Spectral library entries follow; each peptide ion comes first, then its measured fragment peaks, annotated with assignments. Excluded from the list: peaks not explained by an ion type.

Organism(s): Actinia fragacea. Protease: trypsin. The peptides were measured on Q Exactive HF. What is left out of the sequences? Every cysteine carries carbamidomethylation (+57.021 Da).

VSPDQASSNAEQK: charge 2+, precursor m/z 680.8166
mass = 101.0707 | ab = 85 | id = Imm-Q
mass = 129.1017 | ab = 195 | id = y1-H2O
mass = 130.0856 | ab = 72 | id = y1-NH3
mass = 147.1121 | ab = 175 | id = y1
mass = 157.0962 | ab = 40 | id = SP-CO internal
mass = 159.1119 | ab = 155 | id = a2
mass = 185.0912 | ab = 182 | id = SP internal
mass = 187.1070 | ab = 154 | id = b2
mass = 202.0808 | ab = 42 | id = SN internal
mass = 213.0859 | ab = 375 | id = PD internal
mass = 257.1589 | ab = 81 | id = y2-H2O
mass = 258.1425 | ab = 144 | id = y2-NH3
mass = 275.1695 | ab = 160 | id = y2
mass = 300.1181 | ab = 59 | id = SPD internal
mass = 341.1435 | ab = 327 | id = PDQ internal
mass = 386.2007 | ab = 67 | id = y3-H2O
mass = 404.2108 | ab = 59 | id = y3
mass = 412.1789 | ab = 152 | id = PDQA internal
mass = 472.7214 | ab = 113 | id = y9-H2O^2
mass = 499.2124 | ab = 139 | id = PDQAS internal
mass = 578.7603 | ab = 88 | id = y11-H2O^2
mass = 579.2543 | ab = 218 | id = y11-NH3^2
mass = 587.7666 | ab = 999 | id = y11^2
mass = 589.2866 | ab = 74 | id = y5
mass = 622.2764 | ab = 50 | id = y12-H2O^2
mass = 631.2837 | ab = 177 | id = y12^2
mass = 676.3198 | ab = 185 | id = y6
mass = 763.3528 | ab = 620 | id = y7
mass = 834.3896 | ab = 545 | id = y8
mass = 944.4369 | ab = 45 | id = y9-H2O
mass = 945.4241 | ab = 170 | id = y9-NH3
mass = 962.4489 | ab = 250 | id = y9
mass = 1060.4447 | ab = 57 | id = y10-NH3
mass = 1077.4762 | ab = 457 | id = y10
mass = 1174.5239 | ab = 213 | id = y11
Estimated confidence: 90%